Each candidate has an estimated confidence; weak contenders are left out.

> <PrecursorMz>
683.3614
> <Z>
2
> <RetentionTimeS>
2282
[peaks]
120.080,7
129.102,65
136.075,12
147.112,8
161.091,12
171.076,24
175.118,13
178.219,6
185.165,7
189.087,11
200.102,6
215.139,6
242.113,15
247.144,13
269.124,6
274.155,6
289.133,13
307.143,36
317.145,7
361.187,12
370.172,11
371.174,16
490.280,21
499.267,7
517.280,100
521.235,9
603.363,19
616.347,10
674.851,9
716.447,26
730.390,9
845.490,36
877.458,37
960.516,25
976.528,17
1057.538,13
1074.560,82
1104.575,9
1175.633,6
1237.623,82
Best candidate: KYNDELIALMR (prob. 0.99)
Chemical formula: C60H100N16O18S
Explained intensity: 44%
Bonds covered: 8 of 10
Organism: Flavobacterium johnsoniae
Measured neutral mass: 1364.708 Da
Order taken from the database: A8-M10
Peak labels:
  175.118 y1
  490.280 y4
  603.363 y5
  716.447 y6
  845.490 y7
  960.516 y8
  1074.560 y9
  1237.623 y10
  521.235 b4
  289.133 y2-17
  1057.538 y9-17
  274.155 b2-18
  674.851 parent-17^2+
  136.075 imm Y
Probable co-eluting peptide: TSAGAVFNVPIC[+57.0215]K, charge 2, m/z 682.35; its peaks: y1 147.112, b2 189.087, y2 307.143, b4 317.145, y4 517.280, y5 616.347, y6 730.390, y7 877.458, y8 976.528

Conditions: The biological source of the sample is Flavobacterium johnsoniae UW101. Experimental condition: strain: UW101; extract: SDS-PAGE gel bands, trypsin digest. The proteins had been digested by trypsin. Instrument: Orbitrap Fusion Lumos.